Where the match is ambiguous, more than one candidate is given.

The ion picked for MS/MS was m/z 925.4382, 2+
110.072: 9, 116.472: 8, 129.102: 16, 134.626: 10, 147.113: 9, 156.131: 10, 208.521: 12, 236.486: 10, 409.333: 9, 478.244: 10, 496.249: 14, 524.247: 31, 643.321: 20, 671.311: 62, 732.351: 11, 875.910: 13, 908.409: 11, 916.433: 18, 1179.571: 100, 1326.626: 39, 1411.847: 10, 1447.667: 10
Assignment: VGTEHFPNEFTSGDGKK
Estimated confidence: probable, 90%
Alternatives: n/a
Molecular formula: C81H120N22O28 | Monoisotopic mass: 1848.8642 Da | Bond coverage: 5 of 16 | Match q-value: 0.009 | Protein: Beta-ureidopropionase (UPB1, Q9UBR1) | Protein's organism: Homo sapiens | Neutral mass: 1848.862 Da
Fragment assignments:
  147.113 y1
  1179.571 y11
  1326.626 y12
  732.351 y13^2
  875.910 y16^2
  524.247 b5
  671.311 b6
  129.102 a2
  496.249 a5
  643.321 a6
  916.433 p-H2O^2
  110.072 H immonium

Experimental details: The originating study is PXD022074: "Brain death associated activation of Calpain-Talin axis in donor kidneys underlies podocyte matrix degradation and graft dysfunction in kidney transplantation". The sample was prepared from Homo sapiens. Experimental condition: run type: fraction series; material: kidney cortex biopsy, pooled; fraction: gel slice 15. The protein sample was treated with trypsin for digestion. Recorded on Q Exactive HF.